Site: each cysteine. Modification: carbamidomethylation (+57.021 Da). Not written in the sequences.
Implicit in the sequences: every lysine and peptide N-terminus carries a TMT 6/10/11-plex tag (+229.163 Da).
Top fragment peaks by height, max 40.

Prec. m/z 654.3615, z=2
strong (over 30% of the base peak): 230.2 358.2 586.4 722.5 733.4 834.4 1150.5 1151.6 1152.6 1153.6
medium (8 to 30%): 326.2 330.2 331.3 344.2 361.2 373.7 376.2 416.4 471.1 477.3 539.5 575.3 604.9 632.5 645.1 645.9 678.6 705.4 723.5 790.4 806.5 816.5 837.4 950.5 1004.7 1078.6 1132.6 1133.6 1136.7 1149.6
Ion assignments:
- 361.2: y3
- 575.3: y5
- 722.5: y6
- 837.4: y7
- 950.5: y8
- 358.2: b1
- 586.4: b3
- 733.4: b4
- 834.4: b5
- 1004.7: b7
- 344.2: y3-NH3
- 816.5: b5-H2O
- 330.2: a1
- 705.4: y6-NH3 or a4
- 723.5: y6 iso1
Peptide call: QLDFTIGER (prob. 0.99)
Modified residues: only the fixed ones
Elemental formula: C55[13C]4H95N14[15N]O18
Monoisotopic mass: 1306.7084 Da
Error: +0.0 ppm
Cleavages seen: 7 of 8
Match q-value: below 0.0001
Protein match: Sucrase-isomaltase, intestinal (Sis, F8VQM5)
Residues: 1257-1265
Neutral mass: 1306.708 Da
Order not shown by the fragments: E8-R9

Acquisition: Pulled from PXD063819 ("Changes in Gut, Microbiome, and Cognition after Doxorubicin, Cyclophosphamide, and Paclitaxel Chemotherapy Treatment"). The sample comes from Mus musculus. Protease: trypsin. Recorded on Orbitrap Eclipse. Expect fragment mass errors of up to 0.5 m/z.